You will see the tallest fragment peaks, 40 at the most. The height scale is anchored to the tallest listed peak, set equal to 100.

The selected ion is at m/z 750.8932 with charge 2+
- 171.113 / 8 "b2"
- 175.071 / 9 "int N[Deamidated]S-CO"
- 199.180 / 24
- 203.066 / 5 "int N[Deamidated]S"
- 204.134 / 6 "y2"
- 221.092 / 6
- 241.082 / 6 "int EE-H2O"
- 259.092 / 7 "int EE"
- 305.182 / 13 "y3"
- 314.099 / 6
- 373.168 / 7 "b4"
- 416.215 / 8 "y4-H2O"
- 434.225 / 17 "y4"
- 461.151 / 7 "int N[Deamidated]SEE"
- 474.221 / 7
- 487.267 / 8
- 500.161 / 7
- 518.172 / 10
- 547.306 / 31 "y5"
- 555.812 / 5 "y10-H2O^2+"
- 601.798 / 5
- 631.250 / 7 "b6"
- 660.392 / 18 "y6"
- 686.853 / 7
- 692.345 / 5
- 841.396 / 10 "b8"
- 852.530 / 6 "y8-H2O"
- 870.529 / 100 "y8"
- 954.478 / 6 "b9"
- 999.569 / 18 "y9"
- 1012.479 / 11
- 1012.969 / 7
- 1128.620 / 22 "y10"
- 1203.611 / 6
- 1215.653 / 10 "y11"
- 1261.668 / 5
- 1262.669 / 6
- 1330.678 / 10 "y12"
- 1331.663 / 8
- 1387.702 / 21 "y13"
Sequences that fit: {"IGN[Deamidated]SEEPIIIETGK": "99%"}
PTMs: deamidation on N3 | Formula: C65H109N15O25 | Precursor mass error: -0.0 ppm | Explained intensity: 74% | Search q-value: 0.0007 | From protein: Polyribonucleotide nucleotidyltransferase (pnp, O66593) | Order not shown by the fragments: P7-I8, G13-K14

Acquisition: The sample is from Aquifex aeolicus. Recorded for this sample: strain: VF5; material: cells; medium: SME mineral medium with H2/CO2 and thiosulfate; time: late exponential phase; extract: soluble fraction. Enzymatic digestion was performed using trypsin. How were the spectra acquired? On Q Exactive, using HCD.